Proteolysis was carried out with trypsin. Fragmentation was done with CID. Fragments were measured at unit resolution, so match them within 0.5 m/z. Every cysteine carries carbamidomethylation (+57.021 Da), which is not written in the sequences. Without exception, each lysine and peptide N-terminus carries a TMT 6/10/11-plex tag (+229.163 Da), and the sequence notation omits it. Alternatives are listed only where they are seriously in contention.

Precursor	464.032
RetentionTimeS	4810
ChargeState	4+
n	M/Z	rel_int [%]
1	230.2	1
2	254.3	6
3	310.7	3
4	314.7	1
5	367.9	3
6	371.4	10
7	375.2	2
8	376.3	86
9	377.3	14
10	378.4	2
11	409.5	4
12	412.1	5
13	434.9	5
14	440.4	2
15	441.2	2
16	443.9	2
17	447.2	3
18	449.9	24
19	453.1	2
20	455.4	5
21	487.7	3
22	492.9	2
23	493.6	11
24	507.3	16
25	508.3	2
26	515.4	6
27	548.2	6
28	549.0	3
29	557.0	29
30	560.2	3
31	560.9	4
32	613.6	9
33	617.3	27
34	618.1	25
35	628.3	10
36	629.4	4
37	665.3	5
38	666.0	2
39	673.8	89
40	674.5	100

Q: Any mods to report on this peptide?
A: Nope.

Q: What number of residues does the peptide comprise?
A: The peptide is 12 residues long.

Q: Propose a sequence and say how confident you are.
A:
1. VADLLQHINLMK [99%]

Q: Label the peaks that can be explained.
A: 673.8: b10^2+ | 376.3: y1 | 557.0: y7^2+ | 617.3: b9^2+ | 507.3: y2 | 377.3: y1 iso1 | 628.3: b4 | 613.6: y8^2+ | 515.4: b3 | 629.4: b4 iso1 | 492.9: y6^2+ | 508.3: y2 iso1